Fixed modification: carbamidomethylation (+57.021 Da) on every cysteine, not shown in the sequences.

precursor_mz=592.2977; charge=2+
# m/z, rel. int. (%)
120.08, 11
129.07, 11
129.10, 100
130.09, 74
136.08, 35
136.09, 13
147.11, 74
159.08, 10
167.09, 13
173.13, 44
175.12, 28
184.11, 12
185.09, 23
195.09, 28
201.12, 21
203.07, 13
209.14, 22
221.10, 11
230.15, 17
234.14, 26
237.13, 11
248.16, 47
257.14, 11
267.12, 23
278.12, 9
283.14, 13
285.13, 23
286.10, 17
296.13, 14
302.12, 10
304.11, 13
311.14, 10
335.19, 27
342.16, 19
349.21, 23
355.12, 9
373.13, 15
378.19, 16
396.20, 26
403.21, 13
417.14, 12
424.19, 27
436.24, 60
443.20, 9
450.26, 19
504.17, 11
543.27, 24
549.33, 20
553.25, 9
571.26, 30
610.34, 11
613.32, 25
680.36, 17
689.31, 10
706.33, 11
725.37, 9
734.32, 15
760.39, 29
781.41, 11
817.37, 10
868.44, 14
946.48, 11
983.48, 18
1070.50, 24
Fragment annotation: 147.11 y1 +K, 234.14 y2 +S, 335.19 y3 +T, 436.24 y4 +T, 549.33 y5 +I, 680.36 y6 +M, 781.41 y7 +T, 868.44 y8 +S, 983.48 y9 +D, 1070.50 y10 +S, 201.12 b2 +IS, 129.10 y1-H2O, 130.09 y1-NH3, 173.13 a2, 286.10 internal DST-H2O, 304.11 internal DST
Putative IDs: {"ISDSTMITTSK": "99%"}
Chemical formula: C48H86N12O20S
Intensity explained: 41%
Cleavages seen: 10 of 10
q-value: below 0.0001

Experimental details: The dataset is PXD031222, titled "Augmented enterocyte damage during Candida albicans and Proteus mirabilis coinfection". Organisms in this study: Candida albicans and Proteus mirabilis HI4320. The sample: strain: HI4320; medium: KBM cell culture medium; treatment: none (unconditioned medium); time: 5 h. Protease used: trypsin. Mass spectrometer: Q Exactive HF.